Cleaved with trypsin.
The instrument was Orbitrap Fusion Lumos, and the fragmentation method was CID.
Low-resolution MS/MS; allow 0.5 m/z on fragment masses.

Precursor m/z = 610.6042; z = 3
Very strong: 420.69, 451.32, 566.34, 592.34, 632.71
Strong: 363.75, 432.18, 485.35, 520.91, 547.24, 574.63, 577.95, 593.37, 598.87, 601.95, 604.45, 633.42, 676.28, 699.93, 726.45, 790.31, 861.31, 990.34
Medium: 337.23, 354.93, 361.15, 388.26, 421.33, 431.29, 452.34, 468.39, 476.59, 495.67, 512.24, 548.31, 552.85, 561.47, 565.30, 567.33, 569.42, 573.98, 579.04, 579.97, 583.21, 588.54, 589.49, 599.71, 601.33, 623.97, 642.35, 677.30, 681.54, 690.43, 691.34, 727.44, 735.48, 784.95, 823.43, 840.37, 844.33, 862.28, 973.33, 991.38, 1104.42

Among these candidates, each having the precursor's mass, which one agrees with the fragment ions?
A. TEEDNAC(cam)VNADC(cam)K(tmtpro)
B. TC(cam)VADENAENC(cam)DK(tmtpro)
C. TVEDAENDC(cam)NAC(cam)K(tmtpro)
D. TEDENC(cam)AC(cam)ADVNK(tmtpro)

B (TC(cam)VADENAENC(cam)DK(tmtpro)).

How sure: 99%
Fragment assignments: y(2) = 566.34; y(1) = 451.32; y(4)++ = 420.69; b(11)++ = 632.71; y(7)++ = 577.95; b(6) = 676.28; y(6)++ = 520.91; y(3) = 726.45; y(3)++ = 363.75; b(9) = 990.34; y(5)++ = 485.35; b(8) = 861.31; y(9)++ = 699.93; b(5) = 547.24; b(7) = 790.31; b(4) = 432.18; y(2) isotope = 567.33; y(8)++ = 642.35; b(10)++ = 552.85; y(10)++ = 735.48; b(3) = 361.15; b(12)++ = 690.43; y(4) = 840.37; b(10) = 1104.42; b(9)++ = 495.67; b(9) isotope = 991.38; b(8)++ = 431.29; b(6) isotope = 677.30; y(1) isotope = 452.34; y(11)++ = 784.95; b(8)-NH3 = 844.33; y(3) isotope = 727.44; y(4)-NH3 = 823.43; b(8) isotope = 862.28